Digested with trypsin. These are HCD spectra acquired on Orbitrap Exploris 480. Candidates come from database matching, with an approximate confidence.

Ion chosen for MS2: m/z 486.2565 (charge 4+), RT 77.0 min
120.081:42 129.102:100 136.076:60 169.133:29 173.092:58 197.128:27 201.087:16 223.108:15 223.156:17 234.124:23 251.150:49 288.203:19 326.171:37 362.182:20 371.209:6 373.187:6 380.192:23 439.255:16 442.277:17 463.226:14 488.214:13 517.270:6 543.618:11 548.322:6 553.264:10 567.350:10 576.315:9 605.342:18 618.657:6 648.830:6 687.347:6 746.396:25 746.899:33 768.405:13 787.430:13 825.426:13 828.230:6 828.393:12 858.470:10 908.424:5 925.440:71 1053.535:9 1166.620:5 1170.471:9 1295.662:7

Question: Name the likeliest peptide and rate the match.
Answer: AELHPVELKPFQDYQK (0.99)

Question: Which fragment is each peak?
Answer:
* 120.081 = imm(F)
* 129.102 = y1-18
* 136.076 = imm(Y)
* 173.092 = a2
* 201.087 = b2
* 326.171 = internal PVE
* 362.182 = internal ELH-18
* 373.187 = internal PFQ
* 380.192 = internal ELH
* 439.255 = internal PVEL
* 463.226 = y7^2+
* 488.214 = internal PFQD
* 543.618 = y13^3+
* 553.264 = y4
* 567.350 = internal PVELK
* 746.396 = y12^2+
* 746.899 = y12^2+ M+1
* 825.426 = b14-18^2+
* 828.393 = y6
* 908.424 = y7-17
* 925.440 = y7
* 1053.535 = y8
* 1166.620 = y9
* 1295.662 = y10

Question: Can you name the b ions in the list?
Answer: b2.